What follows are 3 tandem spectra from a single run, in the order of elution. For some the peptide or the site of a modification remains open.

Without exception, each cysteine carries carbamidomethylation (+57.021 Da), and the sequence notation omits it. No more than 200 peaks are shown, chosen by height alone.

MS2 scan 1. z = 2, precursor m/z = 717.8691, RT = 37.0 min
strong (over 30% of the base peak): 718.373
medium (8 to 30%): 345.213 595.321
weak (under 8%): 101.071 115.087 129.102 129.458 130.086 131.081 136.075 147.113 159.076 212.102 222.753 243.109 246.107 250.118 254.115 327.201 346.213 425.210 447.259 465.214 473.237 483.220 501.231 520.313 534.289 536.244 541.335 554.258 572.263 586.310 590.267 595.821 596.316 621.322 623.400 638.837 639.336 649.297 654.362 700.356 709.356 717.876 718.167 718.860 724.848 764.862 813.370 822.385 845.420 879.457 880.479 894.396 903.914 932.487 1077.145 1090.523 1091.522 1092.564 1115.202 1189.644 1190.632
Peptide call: SASPNVNHSPVPTK (99%)
Peak labels:
y1-H2O 129.10
y1-NH3 130.09
a2 131.08
y1 147.11
b2 159.08
int PN 212.10
b3 246.11
y3-H2O 327.20
y3 345.21
y3 iso1 346.21
y5 541.34
y11-H2O++ 586.31
y11++ 595.32
y11++ iso1 595.82
y12++ 638.84
y12++ iso1 639.34
precursor-NH3++ 709.36
y8 879.46
b9 894.40
b11 1090.52
b11 iso1 1091.52
y10 1092.56
y11 1189.64

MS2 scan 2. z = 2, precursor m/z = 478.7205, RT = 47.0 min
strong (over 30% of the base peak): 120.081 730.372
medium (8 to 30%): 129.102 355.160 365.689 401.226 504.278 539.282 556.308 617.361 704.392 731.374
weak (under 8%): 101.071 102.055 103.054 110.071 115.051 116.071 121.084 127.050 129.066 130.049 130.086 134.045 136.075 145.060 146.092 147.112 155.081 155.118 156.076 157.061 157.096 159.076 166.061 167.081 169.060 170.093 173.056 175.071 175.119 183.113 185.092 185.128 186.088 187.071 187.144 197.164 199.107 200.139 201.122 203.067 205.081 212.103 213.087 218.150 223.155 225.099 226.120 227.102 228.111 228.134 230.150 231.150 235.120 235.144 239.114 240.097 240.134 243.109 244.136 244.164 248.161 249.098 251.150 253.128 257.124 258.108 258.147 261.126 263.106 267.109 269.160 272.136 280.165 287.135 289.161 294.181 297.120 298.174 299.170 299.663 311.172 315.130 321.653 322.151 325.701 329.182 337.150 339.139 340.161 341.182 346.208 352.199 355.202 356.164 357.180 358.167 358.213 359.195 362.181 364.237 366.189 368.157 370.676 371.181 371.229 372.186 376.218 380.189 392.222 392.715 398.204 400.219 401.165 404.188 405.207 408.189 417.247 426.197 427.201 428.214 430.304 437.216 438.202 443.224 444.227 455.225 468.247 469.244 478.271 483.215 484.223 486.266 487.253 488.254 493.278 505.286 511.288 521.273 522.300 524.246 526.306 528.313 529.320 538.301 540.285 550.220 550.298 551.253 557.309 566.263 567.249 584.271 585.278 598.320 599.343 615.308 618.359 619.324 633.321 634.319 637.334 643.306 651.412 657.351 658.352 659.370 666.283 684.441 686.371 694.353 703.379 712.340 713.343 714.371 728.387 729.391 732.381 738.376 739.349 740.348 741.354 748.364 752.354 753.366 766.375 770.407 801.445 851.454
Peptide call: HLEGISDAD (75%)
Peak labels:
imm(E) 102.06
imm(H) 110.07
y1 134.05
y2-H2O 187.07
y2 205.08
a2 223.16
b2 251.15
a3 352.20
b3-H2O 362.18
b3 380.19
b4 437.22
a5 522.30
b5 550.30
b6-H2O 619.32
b6 637.33
b7 752.35

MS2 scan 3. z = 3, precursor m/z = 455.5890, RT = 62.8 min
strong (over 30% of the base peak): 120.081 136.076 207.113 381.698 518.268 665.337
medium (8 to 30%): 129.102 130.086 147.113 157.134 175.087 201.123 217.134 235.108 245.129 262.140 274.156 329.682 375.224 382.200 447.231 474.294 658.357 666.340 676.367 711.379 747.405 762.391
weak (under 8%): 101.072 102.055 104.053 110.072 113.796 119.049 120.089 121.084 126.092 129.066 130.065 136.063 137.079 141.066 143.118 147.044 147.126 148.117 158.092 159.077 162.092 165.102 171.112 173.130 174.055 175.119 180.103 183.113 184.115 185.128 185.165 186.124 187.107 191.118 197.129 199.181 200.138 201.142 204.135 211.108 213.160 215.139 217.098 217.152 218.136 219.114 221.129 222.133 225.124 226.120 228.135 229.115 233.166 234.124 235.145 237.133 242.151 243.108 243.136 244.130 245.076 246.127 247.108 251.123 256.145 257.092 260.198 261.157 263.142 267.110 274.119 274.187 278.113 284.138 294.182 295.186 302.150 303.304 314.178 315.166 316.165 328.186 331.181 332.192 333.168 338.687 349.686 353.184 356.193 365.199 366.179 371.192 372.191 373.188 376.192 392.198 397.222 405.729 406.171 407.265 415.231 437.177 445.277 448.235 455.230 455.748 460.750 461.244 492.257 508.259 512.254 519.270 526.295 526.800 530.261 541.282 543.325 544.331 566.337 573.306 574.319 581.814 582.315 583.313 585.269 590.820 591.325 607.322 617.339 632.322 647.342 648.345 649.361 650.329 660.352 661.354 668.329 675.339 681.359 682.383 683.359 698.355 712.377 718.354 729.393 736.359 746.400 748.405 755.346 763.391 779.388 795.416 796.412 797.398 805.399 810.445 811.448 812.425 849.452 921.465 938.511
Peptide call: ALELQVHEIQGK (90%)
Peak labels:
imm(Q) 101.07
imm(E) 102.06
imm(H) 110.07
y1-H2O 129.10
y1-NH3 130.09
y1 147.11
y1 iso1 148.12
a2 157.13
b2 185.13
y2-H2O 186.12
y2-NH3 187.11
y2 204.14
y3-NH3 315.17
y3 332.19
y6++ 356.19
y7++ 405.73
y4 445.28
b8++ 460.75
y8-NH3++ 461.24
y9++ 526.30
y9++ iso1 526.80
y5 574.32
y10-H2O++ 581.81
y10-H2O++ iso1 582.32
y10++ 590.82
y10++ iso1 591.33
y6 711.38
y6 iso1 712.38
y7 810.45
y7 iso1 811.45
y8 938.51

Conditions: Peptides were produced with trypsin as the protease. Fragmentation by HCD.